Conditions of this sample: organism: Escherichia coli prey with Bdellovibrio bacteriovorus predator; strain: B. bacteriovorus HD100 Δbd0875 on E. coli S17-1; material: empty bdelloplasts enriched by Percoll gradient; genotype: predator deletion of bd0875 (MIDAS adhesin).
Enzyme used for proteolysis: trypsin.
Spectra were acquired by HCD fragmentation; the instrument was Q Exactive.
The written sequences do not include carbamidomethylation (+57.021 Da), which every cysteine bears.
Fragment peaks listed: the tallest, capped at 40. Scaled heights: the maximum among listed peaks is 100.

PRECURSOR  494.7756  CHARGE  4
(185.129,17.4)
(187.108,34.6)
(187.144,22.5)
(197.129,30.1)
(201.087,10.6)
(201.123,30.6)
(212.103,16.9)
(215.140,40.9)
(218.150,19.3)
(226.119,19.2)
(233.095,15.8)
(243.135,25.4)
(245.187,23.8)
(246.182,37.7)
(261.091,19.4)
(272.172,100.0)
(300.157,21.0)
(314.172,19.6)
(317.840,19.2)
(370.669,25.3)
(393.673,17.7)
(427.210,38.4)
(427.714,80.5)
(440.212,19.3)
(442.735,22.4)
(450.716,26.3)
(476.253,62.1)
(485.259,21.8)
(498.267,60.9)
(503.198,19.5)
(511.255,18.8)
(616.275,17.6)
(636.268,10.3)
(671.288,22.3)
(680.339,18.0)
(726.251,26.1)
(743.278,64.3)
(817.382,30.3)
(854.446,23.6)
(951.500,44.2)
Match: SVLAELGLELPGGNKPEPR
Probability: 90%
Not ruled out: none found
Formula: C87H146N24O28
Calculated monoisotopic mass: 1975.0738 Da
Mass error: -0.3 ppm
Cleavages seen: 5 of 18
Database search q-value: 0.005
Peaks accounted for: b(2) = 187.11, internal-PGG = 212.10, y(2) = 272.17, internal-ELG = 300.16, internal-LAE = 314.17, y(9)+++ = 317.84, y(9)++ = 476.25, y(4) = 498.27, y(8) = 854.45, y(9) = 951.50